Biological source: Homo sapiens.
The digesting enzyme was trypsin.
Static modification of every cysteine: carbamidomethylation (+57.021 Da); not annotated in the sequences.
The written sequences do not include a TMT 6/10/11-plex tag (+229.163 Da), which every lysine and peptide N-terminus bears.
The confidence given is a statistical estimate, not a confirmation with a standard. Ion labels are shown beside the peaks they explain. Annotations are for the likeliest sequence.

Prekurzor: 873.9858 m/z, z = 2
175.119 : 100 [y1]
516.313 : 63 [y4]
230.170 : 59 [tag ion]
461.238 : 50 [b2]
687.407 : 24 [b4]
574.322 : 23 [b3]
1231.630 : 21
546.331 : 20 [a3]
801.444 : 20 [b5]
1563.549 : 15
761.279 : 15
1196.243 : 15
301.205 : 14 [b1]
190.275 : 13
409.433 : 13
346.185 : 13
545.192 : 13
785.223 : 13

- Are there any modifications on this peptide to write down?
  No, none to report.

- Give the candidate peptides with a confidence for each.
  ACILNTTLDLLDR, firm

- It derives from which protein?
  Isochorismatase domain-containing protein 2 (ISOC2, Q96AB3), residues 113 to 125.

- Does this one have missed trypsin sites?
  No missed sites.

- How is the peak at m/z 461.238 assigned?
  Ion b2 is the peak at m/z 461.238: the first 2 residues (AC), charge 1+.

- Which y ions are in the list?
  y1 and y4.